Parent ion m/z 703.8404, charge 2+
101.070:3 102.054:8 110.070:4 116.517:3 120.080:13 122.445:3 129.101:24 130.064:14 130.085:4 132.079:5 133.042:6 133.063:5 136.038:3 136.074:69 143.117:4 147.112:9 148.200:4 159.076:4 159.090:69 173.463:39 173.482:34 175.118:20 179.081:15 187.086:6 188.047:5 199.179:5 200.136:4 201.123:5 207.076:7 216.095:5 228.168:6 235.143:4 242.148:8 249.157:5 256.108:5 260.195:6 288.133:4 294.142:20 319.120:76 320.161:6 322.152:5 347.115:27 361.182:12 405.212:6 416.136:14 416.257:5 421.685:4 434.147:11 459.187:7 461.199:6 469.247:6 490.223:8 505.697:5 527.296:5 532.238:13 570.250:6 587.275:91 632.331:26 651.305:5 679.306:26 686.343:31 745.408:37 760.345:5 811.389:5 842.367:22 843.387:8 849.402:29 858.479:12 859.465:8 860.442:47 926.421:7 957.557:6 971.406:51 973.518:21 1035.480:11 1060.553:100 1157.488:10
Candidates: {"C(cam)WSLDISELQR": "99%"}
Molecular formula: C60H95N17O20S
Explained intensity: 38%
Bond coverage: 7 of 10
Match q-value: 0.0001
Neutral mass: 1405.666 Da
Residues the ladder does not order: C1-W2, S7-E8, L9-Q10
Annotated peaks:
y1: 175.12
y3: 416.26
y5: 632.33
y6: 745.41
y7: 860.44
y8: 973.52
y9: 1060.55
b2: 347.12
b3: 434.15
y4-H2O: 527.30
b3-H2O: 416.14
a1: 133.04
a2: 319.12
imm. Q: 101.07
imm. E: 102.05
imm. W: 159.09

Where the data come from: Sample source (organism): Labeo rohita. Sample details: material: intestine tissue; treatment: vehicle (PBS injection); time: 48 hours post infection. Digestion enzyme: trypsin. Note that the data were acquired on Orbitrap Fusion with HCD fragmentation.